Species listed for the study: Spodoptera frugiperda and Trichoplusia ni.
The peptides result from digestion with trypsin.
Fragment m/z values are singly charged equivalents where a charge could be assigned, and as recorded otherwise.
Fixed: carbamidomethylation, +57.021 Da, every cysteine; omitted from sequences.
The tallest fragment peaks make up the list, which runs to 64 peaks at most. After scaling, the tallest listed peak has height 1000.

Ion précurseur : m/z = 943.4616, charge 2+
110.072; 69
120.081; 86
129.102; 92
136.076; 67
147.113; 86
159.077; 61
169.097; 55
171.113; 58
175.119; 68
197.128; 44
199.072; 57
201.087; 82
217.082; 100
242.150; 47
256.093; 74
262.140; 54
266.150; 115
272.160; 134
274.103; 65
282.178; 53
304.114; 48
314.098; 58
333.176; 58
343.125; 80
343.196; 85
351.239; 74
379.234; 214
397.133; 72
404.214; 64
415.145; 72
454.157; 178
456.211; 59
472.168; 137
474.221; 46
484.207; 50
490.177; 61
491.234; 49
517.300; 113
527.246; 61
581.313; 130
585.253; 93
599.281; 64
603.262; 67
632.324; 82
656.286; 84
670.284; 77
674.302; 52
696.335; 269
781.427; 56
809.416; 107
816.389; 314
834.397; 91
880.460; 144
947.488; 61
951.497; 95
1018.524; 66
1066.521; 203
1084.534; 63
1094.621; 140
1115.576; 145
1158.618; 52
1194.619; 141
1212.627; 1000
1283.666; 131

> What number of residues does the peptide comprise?
18 residues long.

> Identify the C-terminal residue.
Lysine, K.

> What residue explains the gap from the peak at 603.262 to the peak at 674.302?
The step is 71.040; alanine (A) has residue mass 71.037 and matches it.

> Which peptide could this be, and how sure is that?
ESDTGLAPPALW(+15.99)DLAADK
Confidence: probable, 90%

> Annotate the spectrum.
ion	m/z
y1	147.11
y2	262.14
y3	333.18
y4	404.21
y5	517.30
y6	632.32
y7	834.40
y8	947.49
y9	1018.52
y10	1115.58
y11	1212.63
y12	1283.67
b2	217.08
b5	490.18
b6	603.26
b7	674.30
y1-H2O	129.10
y7-H2O	816.39
y11-H2O	1194.62
b2-H2O	199.07
b3-H2O	314.10
b4-H2O	415.15
b5-H2O	472.17
b6-H2O	585.25
b7-H2O	656.29
a3	304.11
TG internal	159.08
AP internal	169.10
GL internal	171.11
GLA internal	242.15
DTG-H2O internal	256.09
APP internal	266.15
TGL internal	272.16
DTG internal	274.10
TGLA internal	343.20
LAPP internal	379.23
PPALW(+15.99) internal	581.31
PALW(+15.99)D internal	599.28
PPALW(+15.99)D internal	696.34

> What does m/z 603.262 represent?
Ion: b6. m/z: 603.262. Corresponds to the first 6 residues (ESDTGL), charge 1+.

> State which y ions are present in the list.
y1, y2, y3, y4, y5, y6, y7, y8, y9, y10, y11 and y12.

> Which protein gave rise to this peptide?
26S proteasome regulatory subunit 7 (LOC118271650, A0A9R0D7L7, Spodoptera frugiperda), residues 68 to 85; number of other genes with the same peptide: 2.

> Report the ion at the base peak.
The ion y11 gives the peak at m/z 1212.627; it corresponds to the last 11 residues (PPALWDLAADK), charge 1+.